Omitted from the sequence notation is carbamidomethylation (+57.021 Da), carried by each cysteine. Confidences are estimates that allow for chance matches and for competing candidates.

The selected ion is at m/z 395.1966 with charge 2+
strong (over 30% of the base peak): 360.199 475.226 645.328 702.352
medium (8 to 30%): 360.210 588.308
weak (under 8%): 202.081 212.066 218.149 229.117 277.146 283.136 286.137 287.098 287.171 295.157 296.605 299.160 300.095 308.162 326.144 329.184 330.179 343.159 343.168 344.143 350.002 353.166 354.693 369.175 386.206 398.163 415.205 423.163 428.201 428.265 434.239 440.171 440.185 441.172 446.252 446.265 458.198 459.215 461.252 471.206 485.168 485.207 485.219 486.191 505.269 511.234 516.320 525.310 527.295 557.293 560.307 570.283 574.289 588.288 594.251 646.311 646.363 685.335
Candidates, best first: {"SGGIDNAR": 0.99}
Modified residues: none | Elemental formula: C30H52N12O13 | Calculated mass: 788.3777 Da | Precursor error: +1.2 ppm | Bond coverage: 5 of 7 | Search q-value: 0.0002 | Protein: Aminotransferase class I family protein (CCNA_02244, A0A0H3C9C3) | Precursor neutral mass: 788.379 Da
Assigned peaks: 360.199 is y3, 475.226 is y4, 588.308 is y5, 645.328 is y6, 702.352 is y7, 202.081 is b3, 343.168 is y3-NH3, 458.198 is y4-NH3, 229.117 is internal ID, 286.137 is internal GID, 343.159 is internal IDN

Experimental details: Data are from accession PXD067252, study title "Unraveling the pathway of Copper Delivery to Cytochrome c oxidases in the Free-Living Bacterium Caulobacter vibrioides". The sample comes from Caulobacter vibrioides NA1000. Sample details: strain: NA1000; material: whole cells. The digesting enzyme was trypsin. Instrument: timsTOF Pro.